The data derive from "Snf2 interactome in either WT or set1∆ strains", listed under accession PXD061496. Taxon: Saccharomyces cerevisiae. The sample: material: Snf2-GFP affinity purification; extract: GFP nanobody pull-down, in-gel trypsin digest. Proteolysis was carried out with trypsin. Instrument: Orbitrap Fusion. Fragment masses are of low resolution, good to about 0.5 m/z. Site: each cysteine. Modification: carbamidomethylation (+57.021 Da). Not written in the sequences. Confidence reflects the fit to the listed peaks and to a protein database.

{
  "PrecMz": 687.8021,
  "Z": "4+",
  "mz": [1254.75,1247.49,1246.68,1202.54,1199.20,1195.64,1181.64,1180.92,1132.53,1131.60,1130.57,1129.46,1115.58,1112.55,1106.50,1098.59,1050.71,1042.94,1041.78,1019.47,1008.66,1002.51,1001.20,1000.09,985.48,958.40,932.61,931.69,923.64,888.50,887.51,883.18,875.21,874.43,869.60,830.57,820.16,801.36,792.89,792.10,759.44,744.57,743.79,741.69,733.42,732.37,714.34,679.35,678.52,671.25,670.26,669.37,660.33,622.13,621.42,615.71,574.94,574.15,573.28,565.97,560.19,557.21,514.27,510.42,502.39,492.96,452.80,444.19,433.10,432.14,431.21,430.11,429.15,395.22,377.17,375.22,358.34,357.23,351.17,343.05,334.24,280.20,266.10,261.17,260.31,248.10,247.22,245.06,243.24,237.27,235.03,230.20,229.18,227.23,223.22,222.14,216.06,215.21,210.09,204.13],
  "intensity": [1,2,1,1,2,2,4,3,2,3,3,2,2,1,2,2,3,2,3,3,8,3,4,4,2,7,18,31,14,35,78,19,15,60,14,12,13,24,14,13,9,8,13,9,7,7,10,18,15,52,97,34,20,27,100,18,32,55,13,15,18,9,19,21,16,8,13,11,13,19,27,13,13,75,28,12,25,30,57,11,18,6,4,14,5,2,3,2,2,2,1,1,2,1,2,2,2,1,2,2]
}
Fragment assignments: 261.17 y3 | 375.22 y4 | 452.80 y9^2 | 1019.47 y10 | 510.42 y10^2 | 883.18 y17^2 | 931.69 y18^2 | 621.42 y18^3 | 1050.71 y20^2 | 887.51 b7 | 444.19 b7^2 | 492.96 b8^2 | 743.79 b13^2 | 801.36 b14^2 | 243.24 y3-H2O | 357.23 y4-H2O | 714.34 y7-H2O | 1002.51 y10-NH3 | 733.42 b6-NH3 | 792.10 b14-H2O^2 or b21^3 | 888.50 b7 isotope
Possible identities:
* KYDEITHPPSTTDDEN[Deamidated]GDKNDNGGK (confidence 0.85)
* KYDEITHPPSTTDDENGDKNDN[Deamidated]GGK (confidence 0.05)
Modifications: deamidation on N16; Chemical formula: C112H170N32O49; Error: -0.1 ppm; Share of listed intensity explained: 30%; Source protein: SWI/SNF complex subunit SWI3 (SWI3, P32591); Protein positions: 463-487; Protein's organism: Saccharomyces cerevisiae; Observed mass: 2747.179 Da